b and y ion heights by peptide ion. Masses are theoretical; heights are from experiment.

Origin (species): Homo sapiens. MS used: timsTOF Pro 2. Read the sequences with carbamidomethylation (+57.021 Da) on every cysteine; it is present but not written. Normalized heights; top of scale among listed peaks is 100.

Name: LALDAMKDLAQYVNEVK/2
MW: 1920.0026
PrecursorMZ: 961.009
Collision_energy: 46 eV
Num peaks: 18
246.181 77 y2
413.239 100 b4
489.267 20 y4
588.335 42 y5
615.317 50 b6
743.412 99 b7
751.398 67 y6
858.439 49 b8
879.457 74 y7
950.494 45 y8
971.523 85 b9
1063.578 70 y9
1170.619 9 b11
1178.605 52 y10
1306.700 48 y11
1333.682 42 b12
1432.750 44 b13
1437.741 46 y12

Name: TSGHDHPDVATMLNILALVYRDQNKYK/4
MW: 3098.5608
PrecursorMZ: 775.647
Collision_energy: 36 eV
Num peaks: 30
310.176 32 y2
424.170 50 b8^2
473.704 44 b9^2
509.223 95 b10^2
552.314 64 y4
559.747 100 b11^2
607.320 51 y9^2
625.267 50 b12^2
635.253 75 b6
680.373 26 y5
681.809 9 b13^2
699.380 55 y11^2
738.830 41 b14^2
755.922 67 y12^2
795.372 4 b15^2
795.400 21 y6
812.464 73 y13^2
851.914 58 b16^2
869.486 65 y14^2
926.028 52 y15^2
946.401 18 b9
991.548 12 y16^2
1017.438 17 b10
1042.072 74 y17^2
1077.591 40 y18^2
1118.486 51 b11
1127.125 36 y19^2
1184.638 31 y20^2
1249.527 15 b12
1395.703 4 b25^2

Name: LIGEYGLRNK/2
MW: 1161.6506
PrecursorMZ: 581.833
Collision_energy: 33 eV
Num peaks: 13
227.175 6 b2
284.197 3 b3
413.239 4 b4
417.257 7 y3
530.341 4 y4
576.303 3 b5
587.362 24 y5
750.426 23 y6
879.468 9 y7
902.509 2 b8
936.490 100 y8
1016.552 7 b9
1049.574 7 y9

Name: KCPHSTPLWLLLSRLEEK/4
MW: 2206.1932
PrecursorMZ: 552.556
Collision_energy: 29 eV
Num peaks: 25
289.133 47 b2
305.642 77 b5^2
356.166 43 b6^2
405.198 49 y3
461.234 28 b8^2
494.295 65 y8^2
523.245 46 b4
550.837 59 y9^2
554.274 78 b9^2
610.277 23 b5
610.816 56 b10^2
643.877 79 y10^2
667.358 61 b11^2
700.419 56 y11^2
711.324 57 b6
748.945 100 y12^2
761.415 42 y6
799.469 34 y13^2
842.985 53 y14^2
874.499 57 y7
921.461 42 b8
987.583 45 y8
1100.667 41 y9
1107.540 28 b9
1286.747 32 y10

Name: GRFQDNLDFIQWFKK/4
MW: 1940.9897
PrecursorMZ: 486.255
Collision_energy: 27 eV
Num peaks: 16
361.198 41 b3
368.711 100 y5^2
422.276 68 y3
489.257 53 b4
498.787 64 y7^2
556.300 78 y8^2
604.284 79 b5
608.355 84 y4
612.842 83 y9^2
718.327 75 b6
727.377 28 y11^2
736.414 56 y5
849.498 40 y6
946.438 41 b8
996.567 42 y7
1111.594 40 y8

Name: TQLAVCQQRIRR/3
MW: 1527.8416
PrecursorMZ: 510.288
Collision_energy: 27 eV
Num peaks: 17
230.114 3 b2
343.198 4 b3
364.736 4 y5^2
414.235 2 b4
428.765 8 y6^2
444.304 3 y3
508.780 16 y7^2
513.303 2 b5
543.280 1 b9^2
558.314 16 y8^2
593.833 41 y9^2
650.375 100 y10^2
673.334 2 b6
677.872 3 b11^2
714.404 11 y11^2
728.464 2 y5
1016.553 2 y7

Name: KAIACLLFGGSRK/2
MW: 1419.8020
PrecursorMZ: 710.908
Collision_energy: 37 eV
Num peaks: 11
313.223 100 b3
504.289 91 y5
544.291 58 b5
651.357 62 y6
764.441 63 y7
770.459 75 b7
877.525 54 y8
1037.556 56 y9
1108.593 70 y10
1221.677 54 y11
1292.714 55 y12

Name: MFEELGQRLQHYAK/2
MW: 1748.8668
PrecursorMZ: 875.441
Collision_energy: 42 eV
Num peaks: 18
279.116 70 b2
381.213 100 y3
408.159 58 b3
518.272 64 y4
537.201 70 b4
646.331 38 y5
707.307 56 b6
759.415 72 y6
915.516 70 y7
991.467 39 b8
1100.596 52 y9
1104.551 58 b9
1213.680 23 y10
1232.609 40 b10
1342.723 64 y11
1369.668 51 b11
1471.765 66 y12
1532.731 46 b12

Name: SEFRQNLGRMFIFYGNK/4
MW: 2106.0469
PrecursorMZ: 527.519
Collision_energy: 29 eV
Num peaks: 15
217.082 92 b2
261.156 87 y2
318.177 77 y3
481.241 51 y4
544.783 65 b9^2
610.304 20 b10^2
628.309 63 y5
648.310 50 b5
673.358 90 y11^2
683.838 100 b11^2
740.380 87 b12^2
741.393 59 y6
762.353 61 b6
794.409 56 y13^2
813.914 9 b13^2

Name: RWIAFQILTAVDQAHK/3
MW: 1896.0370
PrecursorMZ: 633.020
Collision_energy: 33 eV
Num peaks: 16
355.209 44 y3
456.272 39 b3
527.309 39 b4
565.329 16 b9^2
598.294 70 y5
674.377 58 b5
697.363 56 y6
768.400 50 y7
802.436 100 b6
869.448 25 y8
915.520 59 b7
982.532 42 y9
1028.604 28 b8
1095.616 40 y10
1129.652 34 b9
1200.689 34 b10

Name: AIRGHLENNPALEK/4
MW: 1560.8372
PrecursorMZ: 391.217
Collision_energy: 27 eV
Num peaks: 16
268.159 52 b5^2
276.155 39 y2
324.701 100 b6^2
341.230 40 b3
389.222 49 b7^2
389.239 35 y3
398.251 39 b4
446.243 39 b8^2
460.277 31 y4
503.265 39 b9^2
535.310 99 b5
551.791 38 b10^2
557.329 21 y5
648.394 44 b6
777.437 44 b7
891.480 13 b8

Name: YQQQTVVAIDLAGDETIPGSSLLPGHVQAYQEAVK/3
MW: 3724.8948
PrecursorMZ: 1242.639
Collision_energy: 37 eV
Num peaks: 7
292.129 91 b2
369.195 8 y6^2
420.188 65 b3
847.431 96 b7
940.997 99 y18^2
1031.552 100 b9
1198.608 81 y23^2

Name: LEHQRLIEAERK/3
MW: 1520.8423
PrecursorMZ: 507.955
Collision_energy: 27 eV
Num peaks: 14
373.214 81 y6^2
389.222 87 b6^2
503.294 41 y4
508.251 100 b4
571.836 68 y9^2
610.325 87 b10^2
632.336 52 y5
640.365 60 y10^2
664.353 78 b5
688.376 51 b11^2
704.886 72 y11^2
745.420 19 y6
777.437 76 b6
890.521 37 b7

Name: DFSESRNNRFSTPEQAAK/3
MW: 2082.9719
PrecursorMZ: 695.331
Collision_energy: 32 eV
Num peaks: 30
218.150 42 y2
289.187 30 y3
322.174 23 y6^2
350.135 11 b3
417.246 18 y4
479.177 19 b4
489.748 23 y9^2
546.288 11 y5
553.752 18 b9^2
567.799 10 y10^2
624.820 16 y11^2
627.286 11 b10^2
643.341 21 y6
670.803 12 b11^2
681.842 27 y12^2
721.326 51 b12^2
722.310 10 b6
744.389 7 y7
759.892 11 y13^2
803.408 22 y14^2
831.421 23 y8
834.374 27 b14^2
836.353 15 b7
898.403 58 b15^2
911.446 11 y16^2
933.922 90 b16^2
950.396 10 b8
969.440 100 b17^2
978.489 8 y9
984.980 21 y17^2